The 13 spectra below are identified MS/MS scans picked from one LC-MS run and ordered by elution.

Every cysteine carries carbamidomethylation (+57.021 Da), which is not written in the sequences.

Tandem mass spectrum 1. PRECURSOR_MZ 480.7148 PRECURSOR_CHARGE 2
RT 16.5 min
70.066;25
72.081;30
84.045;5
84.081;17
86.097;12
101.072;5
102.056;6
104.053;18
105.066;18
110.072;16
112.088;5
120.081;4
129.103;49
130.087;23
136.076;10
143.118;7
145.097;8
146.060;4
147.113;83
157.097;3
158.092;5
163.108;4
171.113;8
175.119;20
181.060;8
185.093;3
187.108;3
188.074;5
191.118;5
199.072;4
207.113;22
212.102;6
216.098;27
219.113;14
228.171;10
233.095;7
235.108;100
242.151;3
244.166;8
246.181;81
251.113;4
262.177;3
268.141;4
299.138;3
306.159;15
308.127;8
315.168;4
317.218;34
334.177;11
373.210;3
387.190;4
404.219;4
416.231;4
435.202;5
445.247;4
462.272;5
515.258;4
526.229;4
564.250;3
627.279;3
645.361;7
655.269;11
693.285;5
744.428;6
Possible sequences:
1. [Gln->pyro-Glu]-QREEEMR (prob. 90%)
Cleavages seen: 5 of 6; Species: Caenorhabditis elegans
What each peak is:
y1	175.12
y2	306.16
y3	435.20
y4	564.25
y5	693.29
b2	268.14
b4	526.23
b5	655.27
y1-NH3	158.09
b2-NH3	251.11
a1	84.05
a5	627.28
immonium Q	101.07
immonium E	102.06
immonium M	104.05
immonium R-NH3	112.09

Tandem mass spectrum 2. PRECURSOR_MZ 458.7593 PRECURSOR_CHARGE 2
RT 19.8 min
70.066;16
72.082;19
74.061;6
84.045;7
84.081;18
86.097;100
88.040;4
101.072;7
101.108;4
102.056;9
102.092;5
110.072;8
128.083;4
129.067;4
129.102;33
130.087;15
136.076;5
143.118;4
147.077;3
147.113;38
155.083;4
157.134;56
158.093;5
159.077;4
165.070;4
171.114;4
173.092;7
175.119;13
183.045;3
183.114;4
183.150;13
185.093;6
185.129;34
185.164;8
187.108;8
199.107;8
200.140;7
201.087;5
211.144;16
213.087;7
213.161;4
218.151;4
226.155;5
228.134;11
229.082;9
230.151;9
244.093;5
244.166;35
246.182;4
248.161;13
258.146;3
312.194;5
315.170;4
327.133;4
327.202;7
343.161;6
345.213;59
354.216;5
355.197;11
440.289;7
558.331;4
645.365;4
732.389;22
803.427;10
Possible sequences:
1. LASSSVQPK (prob. 99%)
Cleavages seen: 5 of 8; Species: Caenorhabditis elegans
What each peak is:
y1	147.11
y2	244.17
y5	558.33
y7	732.39
y8	803.43
b2	185.13
y1-H2O	129.10
y1-NH3	130.09
y2-H2O	226.16
y3-H2O	354.22
y3-NH3	355.20
a2	157.13
internal-AS	159.08
internal-SV	187.11
internal-VQ-CO	200.14
internal-VQ	228.13
immonium P	70.07
immonium V	72.08
immonium Q-NH3	84.05
immonium K-NH3	84.08
immonium L/I	86.10
immonium Q	101.07
immonium K	101.11

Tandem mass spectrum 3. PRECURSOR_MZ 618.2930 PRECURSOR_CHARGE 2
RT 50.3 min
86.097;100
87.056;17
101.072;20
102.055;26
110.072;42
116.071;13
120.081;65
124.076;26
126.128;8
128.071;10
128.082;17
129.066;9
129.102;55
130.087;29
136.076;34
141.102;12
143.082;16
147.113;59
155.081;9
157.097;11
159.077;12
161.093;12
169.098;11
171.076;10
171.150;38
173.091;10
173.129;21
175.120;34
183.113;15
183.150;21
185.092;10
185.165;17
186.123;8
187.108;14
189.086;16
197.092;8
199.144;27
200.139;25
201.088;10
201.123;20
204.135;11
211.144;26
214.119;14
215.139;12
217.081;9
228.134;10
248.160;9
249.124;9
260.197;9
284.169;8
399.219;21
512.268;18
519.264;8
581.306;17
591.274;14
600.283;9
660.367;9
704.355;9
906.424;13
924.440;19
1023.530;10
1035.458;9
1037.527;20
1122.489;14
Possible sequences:
1. ISESDLSAEER (prob. 99%)
Cleavages seen: 6 of 10; Species: Caenorhabditis elegans
What each peak is:
y1	175.12
y5	591.27
y6	704.36
y8	906.42
y9	1035.46
y10	1122.49
b2	201.12
b2-H2O	183.11
a2	173.13
immonium L/I	86.10
immonium E	102.06

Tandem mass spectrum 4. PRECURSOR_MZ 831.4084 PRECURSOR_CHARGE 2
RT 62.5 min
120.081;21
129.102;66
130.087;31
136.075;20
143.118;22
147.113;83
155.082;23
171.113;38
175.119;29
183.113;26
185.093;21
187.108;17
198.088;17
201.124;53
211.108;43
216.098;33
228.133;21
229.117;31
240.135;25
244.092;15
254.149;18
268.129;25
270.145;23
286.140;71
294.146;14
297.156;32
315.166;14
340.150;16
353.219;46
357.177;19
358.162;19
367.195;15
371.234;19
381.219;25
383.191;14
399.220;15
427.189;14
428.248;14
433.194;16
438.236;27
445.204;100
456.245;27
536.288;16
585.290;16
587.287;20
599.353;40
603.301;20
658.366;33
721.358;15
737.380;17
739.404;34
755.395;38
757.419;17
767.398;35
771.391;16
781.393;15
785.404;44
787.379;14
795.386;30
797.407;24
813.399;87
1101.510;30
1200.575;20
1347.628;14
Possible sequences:
1. GASVFVAQDNHFQNK (prob. 99%)
Cleavages seen: 7 of 14; Species: Caenorhabditis elegans
What each peak is:
y1	147.11
y4	536.29
y6	787.38
y9	1101.51
y10	1200.58
y11	1347.63
b3	216.10
b4	315.17
y1-H2O	129.10
y1-NH3	130.09
b3-H2O	198.09
b4-H2O	297.16
immonium F	120.08

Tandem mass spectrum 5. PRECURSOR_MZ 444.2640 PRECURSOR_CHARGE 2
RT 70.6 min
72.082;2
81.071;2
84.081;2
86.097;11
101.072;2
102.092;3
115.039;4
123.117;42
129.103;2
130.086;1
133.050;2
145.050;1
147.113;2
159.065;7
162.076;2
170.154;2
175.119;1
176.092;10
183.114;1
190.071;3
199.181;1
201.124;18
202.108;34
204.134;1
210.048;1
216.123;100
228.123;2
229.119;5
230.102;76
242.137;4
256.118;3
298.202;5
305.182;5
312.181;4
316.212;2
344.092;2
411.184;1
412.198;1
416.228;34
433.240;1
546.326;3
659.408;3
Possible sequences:
1. DLLLQTGK (prob. 90%)
Cleavages seen: 6 of 7; Species: Caenorhabditis elegans
What each peak is:
y1	147.11
y2	204.13
y3	305.18
y4	433.24
y5	546.33
y6	659.41
b2	229.12
y1-H2O	129.10
y1-NH3	130.09
a2	201.12
immonium K-NH3	84.08
immonium L/I	86.10
immonium Q	101.07

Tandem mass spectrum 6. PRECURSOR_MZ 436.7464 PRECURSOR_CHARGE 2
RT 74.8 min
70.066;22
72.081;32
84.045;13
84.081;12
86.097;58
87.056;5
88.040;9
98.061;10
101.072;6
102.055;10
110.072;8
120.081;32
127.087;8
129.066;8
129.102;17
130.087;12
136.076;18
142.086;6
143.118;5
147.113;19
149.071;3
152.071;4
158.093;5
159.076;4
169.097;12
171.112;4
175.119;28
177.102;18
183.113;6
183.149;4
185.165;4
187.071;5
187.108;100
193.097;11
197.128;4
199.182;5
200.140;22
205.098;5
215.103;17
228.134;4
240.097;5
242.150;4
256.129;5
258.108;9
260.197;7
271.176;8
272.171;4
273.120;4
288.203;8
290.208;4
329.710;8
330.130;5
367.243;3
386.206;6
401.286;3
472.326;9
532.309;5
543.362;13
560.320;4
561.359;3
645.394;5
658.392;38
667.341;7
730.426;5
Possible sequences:
1. DVDAAILR (prob. 99%)
Cleavages seen: 6 of 7; Species: Caenorhabditis elegans
What each peak is:
y1	175.12
y2	288.20
y3	401.29
y4	472.33
y5	543.36
y6	658.39
b2	215.10
b3	330.13
y1-NH3	158.09
y2-NH3	271.18
a1	88.04
a2	187.11
internal-DA-CO	159.08
internal-DA	187.07
internal-DAA	258.11
immonium V	72.08
immonium L/I	86.10

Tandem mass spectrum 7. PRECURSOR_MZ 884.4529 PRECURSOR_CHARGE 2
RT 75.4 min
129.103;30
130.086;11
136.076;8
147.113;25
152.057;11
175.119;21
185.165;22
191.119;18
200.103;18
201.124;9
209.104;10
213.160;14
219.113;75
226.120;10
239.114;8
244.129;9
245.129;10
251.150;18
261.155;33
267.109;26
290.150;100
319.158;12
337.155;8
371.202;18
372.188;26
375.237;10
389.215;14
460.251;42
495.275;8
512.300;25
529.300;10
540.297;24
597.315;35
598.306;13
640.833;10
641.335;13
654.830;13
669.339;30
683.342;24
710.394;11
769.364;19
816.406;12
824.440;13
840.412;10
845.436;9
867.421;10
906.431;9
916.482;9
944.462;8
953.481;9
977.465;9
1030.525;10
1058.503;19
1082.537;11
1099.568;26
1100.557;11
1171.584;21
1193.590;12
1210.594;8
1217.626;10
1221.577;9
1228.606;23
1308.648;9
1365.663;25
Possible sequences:
1. FAALHEFQNLHAQNK (prob. 99%)
Cleavages seen: 13 of 14; Species: Caenorhabditis elegans
What each peak is:
y1	147.11
y2	261.16
y3	389.22
y4	460.25
y5	597.32
y6	710.39
y7	824.44
y9	1099.57
y10	1228.61
y11	1365.66
y11²⁺	683.34
b2	219.11
b3	290.15
b5	540.30
b6	669.34
b7	816.41
b8	944.46
b9	1058.50
b10	1171.58
b11	1308.65
b11²⁺	654.83
y1-H2O	129.10
y1-NH3	130.09
y2-NH3	244.13
y3-H2O	371.20
y3-NH3	372.19
y9-NH3	1082.54
y10-H2O	1210.59
a2	191.12
a5	512.30
internal-AQ	200.10
internal-HA	209.10
internal-HE-CO	239.11
internal-LH	251.15
internal-HE	267.11

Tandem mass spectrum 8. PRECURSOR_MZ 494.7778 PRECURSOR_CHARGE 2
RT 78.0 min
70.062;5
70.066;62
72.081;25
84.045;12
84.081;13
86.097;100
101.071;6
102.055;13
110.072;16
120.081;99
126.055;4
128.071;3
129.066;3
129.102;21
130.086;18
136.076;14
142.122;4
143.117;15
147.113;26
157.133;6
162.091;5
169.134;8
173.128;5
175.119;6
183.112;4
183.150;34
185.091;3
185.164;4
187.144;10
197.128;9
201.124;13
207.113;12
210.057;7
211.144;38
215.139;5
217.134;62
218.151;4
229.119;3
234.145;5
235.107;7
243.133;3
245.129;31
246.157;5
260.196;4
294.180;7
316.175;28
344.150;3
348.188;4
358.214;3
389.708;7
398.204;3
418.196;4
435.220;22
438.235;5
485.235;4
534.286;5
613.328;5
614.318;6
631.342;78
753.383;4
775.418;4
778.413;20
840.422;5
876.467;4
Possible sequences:
1. LPFPVSNSK (prob. 99%)
Cleavages seen: 8 of 8; Species: Caenorhabditis elegans
What each peak is:
y1	147.11
y2	234.15
y3	348.19
y4	435.22
y5	534.29
y6	631.34
y6²⁺	316.18
y7	778.41
y7²⁺	389.71
y8²⁺	438.24
b2	211.14
b3	358.21
y1-H2O	129.10
y1-NH3	130.09
y4-NH3	418.20
y6-H2O	613.33
y6-NH3	614.32
a2	183.15
internal-PV-CO	169.13
internal-PV	197.13
internal-PF-CO	217.13
internal-PF	245.13
internal-PVSN	398.20
internal-PVSNS	485.24
immonium P	70.07
immonium V	72.08
immonium K-NH3	84.08
immonium L/I	86.10
immonium F	120.08

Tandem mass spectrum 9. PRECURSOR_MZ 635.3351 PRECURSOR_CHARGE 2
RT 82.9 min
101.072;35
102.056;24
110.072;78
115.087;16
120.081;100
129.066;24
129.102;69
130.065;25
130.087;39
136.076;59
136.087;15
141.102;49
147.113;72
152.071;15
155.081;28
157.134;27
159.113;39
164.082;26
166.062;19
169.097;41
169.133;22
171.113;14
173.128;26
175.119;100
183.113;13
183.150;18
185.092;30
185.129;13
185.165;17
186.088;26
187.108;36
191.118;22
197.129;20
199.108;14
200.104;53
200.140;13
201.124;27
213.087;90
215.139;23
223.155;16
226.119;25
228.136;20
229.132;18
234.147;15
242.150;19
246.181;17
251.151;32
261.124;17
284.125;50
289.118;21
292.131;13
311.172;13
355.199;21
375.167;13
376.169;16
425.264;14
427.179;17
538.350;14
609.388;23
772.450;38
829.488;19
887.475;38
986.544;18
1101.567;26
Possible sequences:
1. APDVDYALLHR (prob. 99%)
Cleavages seen: 8 of 10; Species: Caenorhabditis elegans
What each peak is:
y1	175.12
y3	425.26
y4	538.35
y5	609.39
y6	772.45
y7	887.48
y8	986.54
y9	1101.57
b2	169.10
b3	284.13
a2	141.10
immonium H	110.07
immonium Y	136.08

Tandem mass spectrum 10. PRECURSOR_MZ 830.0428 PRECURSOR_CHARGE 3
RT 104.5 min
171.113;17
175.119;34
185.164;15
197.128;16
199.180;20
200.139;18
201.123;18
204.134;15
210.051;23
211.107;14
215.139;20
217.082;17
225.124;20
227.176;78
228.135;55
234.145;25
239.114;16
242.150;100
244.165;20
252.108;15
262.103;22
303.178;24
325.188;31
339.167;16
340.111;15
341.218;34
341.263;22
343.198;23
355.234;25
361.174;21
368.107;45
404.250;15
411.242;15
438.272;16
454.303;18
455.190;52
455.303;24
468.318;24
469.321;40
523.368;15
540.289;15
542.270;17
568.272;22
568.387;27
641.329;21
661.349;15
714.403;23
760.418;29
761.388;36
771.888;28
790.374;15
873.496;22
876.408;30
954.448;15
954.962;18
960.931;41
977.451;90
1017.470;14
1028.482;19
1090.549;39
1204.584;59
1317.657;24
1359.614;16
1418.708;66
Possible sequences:
1. SETHIGPEMFYFNERDEATSK (prob. 90%)
Cleavages seen: 5 of 20; Species: Caenorhabditis elegans
What each peak is:
y2	234.15
y11	1359.61
y16²⁺	960.93
y17²⁺	1017.47
b2	217.08
b4	455.19
b5	568.27
Likely co-fragmented peptide: LQTLNLTDSELEQR (2+), giving y1 175.12, b2 242.15, y2 303.18, b3 343.20, y7 876.41, y8 977.45, y10 1204.58, y11 1317.66, y12 1418.71

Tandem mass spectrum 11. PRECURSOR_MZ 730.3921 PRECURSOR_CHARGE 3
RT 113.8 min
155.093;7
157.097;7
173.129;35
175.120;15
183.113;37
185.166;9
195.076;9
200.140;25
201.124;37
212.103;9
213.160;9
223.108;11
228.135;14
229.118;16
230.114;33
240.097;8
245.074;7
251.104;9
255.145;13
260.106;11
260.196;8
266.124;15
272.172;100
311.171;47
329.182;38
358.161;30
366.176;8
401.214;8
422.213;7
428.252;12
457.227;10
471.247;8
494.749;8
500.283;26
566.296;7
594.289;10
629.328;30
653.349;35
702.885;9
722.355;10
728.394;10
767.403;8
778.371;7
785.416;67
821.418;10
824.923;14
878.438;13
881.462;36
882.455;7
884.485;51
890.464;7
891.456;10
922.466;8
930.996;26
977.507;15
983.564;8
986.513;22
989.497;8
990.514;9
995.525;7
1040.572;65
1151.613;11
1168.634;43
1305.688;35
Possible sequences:
1. VTQVLDEVHQGVVGVEVEPR (prob. 99%)
Cleavages seen: 18 of 19; Species: Caenorhabditis elegans
What each peak is:
y1	175.12
y2	272.17
y3	401.21
y4	500.28
y5	629.33
y6	728.39
y9	983.56
y10	1040.57
y11	1168.63
y14²⁺	767.40
y15²⁺	824.92
y16²⁺	881.46
y17²⁺	931.00
b2	201.12
b3	329.18
b4	428.25
b7	785.42
b8	884.49
b12	1305.69
b12²⁺	653.35
b13²⁺	702.89
y2-NH3	255.15
y11-NH3	1151.61
y18-NH3²⁺	986.51
b2-H2O	183.11
b3-H2O	311.17
b10-H2O²⁺	566.30
a2	173.13
internal-GV	157.10
internal-VL-CO	185.17
internal-QV-CO	200.14
internal-TQ-H2O	212.10
internal-VL	213.16
internal-QV	228.14
internal-LD	229.12
internal-TQ	230.11
internal-HQ	266.12
internal-LDE	358.16
internal-EVH	366.18
internal-VHQG	422.21
internal-VLDE	457.23

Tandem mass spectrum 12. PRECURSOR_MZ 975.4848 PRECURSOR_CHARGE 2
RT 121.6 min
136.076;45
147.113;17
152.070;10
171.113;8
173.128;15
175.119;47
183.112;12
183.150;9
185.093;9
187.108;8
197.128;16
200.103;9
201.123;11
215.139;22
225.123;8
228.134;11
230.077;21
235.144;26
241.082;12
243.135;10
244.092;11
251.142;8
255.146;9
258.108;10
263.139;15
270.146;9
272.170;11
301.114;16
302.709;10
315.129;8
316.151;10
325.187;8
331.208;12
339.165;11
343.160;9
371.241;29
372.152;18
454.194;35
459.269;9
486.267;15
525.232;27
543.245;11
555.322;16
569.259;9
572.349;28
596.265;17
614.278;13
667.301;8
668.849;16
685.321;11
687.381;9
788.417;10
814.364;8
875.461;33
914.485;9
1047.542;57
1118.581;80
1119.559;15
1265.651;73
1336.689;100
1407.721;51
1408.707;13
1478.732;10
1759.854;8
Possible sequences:
1. ELGGDAAAFAATSTDLQGVR (prob. 99%)
Cleavages seen: 13 of 19; Species: Caenorhabditis elegans
What each peak is:
y1	175.12
y3	331.21
y4	459.27
y5	572.35
y6	687.38
y7	788.42
y8	875.46
y10	1047.54
y11	1118.58
y12	1265.65
y13	1336.69
y13²⁺	668.85
y14	1407.72
b2	243.14
b6	543.25
b7	614.28
b8	685.32
y5-NH3	555.32
b2-H2O	225.12
b4-H2O	339.17
b5-H2O	454.19
b6-H2O	525.23
b7-H2O	596.27
b8-H2O	667.30
b9-H2O	814.36
a2	215.14
internal-LG	171.11
internal-LGG	228.13
internal-GGD	230.08
internal-GDA	244.09
internal-DAA	258.11
internal-GGDA	301.11
internal-GDAA	315.13
internal-LGGD	343.16

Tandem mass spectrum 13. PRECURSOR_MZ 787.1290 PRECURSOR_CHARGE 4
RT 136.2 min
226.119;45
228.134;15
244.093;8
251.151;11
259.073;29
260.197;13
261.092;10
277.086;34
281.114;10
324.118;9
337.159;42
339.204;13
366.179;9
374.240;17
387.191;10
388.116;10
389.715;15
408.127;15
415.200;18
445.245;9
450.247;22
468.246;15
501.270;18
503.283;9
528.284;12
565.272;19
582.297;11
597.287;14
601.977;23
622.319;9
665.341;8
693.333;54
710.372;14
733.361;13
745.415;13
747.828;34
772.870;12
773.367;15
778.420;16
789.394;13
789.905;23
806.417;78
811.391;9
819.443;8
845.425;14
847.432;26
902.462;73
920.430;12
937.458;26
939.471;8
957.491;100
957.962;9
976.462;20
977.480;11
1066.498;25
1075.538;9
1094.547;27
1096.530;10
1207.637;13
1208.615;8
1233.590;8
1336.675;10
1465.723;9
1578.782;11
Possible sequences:
1. AQHIDQLMEM[Oxidation]EPQLEELHPDELENIK (prob. 99%)
Cleavages seen: 18 of 25; Species: Caenorhabditis elegans
What each peak is:
y2	260.20
y3	374.24
y4	503.28
y6	745.42
y8	957.49
y9	1094.55
y10	1207.64
y11	1336.68
y12	1465.72
y12²⁺	733.36
y13²⁺	789.91
y15²⁺	902.46
y15³⁺	601.98
b3	337.16
b4	450.25
b5	565.27
b6	693.33
b7	806.42
b8	937.46
b9	1066.50
y8-H2O	939.47
y14-NH3²⁺	845.43
b7-NH3	789.39
b8-NH3	920.43
a6	665.34
a7	778.42
internal-PQ	226.12
internal-NI	228.13
internal-DQ	244.09
internal-HI	251.15
internal-EM[Oxidation]-H2O	259.07
internal-ME	261.09
internal-EM[Oxidation]	277.09
internal-PQL	339.20
internal-HID	366.18
internal-MEM[Oxidation]	408.13
internal-EPQL	468.25
internal-PQLEE	597.29
internal-PQLEEL	710.37

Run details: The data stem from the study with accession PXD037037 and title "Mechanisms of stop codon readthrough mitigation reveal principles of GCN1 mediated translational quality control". Species listed for the study: Caenorhabditis elegans and Homo sapiens. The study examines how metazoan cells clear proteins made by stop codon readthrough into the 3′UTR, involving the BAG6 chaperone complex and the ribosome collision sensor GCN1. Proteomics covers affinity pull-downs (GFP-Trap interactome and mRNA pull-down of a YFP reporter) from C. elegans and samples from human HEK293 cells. The proteins underwent trypsin digestion. Instrument and fragmentation method: Q Exactive HF, HCD.